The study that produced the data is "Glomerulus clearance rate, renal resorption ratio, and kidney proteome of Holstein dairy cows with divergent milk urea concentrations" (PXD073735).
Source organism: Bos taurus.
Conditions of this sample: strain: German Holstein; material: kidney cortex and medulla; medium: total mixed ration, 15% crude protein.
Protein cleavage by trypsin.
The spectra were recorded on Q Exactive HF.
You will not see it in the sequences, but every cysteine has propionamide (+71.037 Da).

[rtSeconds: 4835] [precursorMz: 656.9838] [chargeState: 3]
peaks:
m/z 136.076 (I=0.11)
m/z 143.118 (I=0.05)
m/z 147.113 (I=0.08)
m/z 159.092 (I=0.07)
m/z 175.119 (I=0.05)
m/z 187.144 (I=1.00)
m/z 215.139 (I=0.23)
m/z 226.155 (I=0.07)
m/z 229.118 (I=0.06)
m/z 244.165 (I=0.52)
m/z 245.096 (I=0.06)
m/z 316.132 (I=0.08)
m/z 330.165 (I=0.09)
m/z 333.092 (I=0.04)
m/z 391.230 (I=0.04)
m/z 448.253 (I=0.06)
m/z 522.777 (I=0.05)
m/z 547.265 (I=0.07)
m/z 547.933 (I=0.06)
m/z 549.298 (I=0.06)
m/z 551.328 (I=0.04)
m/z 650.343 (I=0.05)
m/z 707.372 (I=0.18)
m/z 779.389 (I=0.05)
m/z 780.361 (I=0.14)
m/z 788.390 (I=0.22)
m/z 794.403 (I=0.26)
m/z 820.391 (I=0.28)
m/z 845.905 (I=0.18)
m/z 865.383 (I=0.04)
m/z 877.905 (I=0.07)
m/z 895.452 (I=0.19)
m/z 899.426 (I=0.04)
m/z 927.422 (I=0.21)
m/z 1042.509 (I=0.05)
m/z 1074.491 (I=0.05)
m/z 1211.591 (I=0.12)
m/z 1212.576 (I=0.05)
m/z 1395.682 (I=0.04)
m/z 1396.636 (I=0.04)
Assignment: none found
Observed mass: 1967.930 Da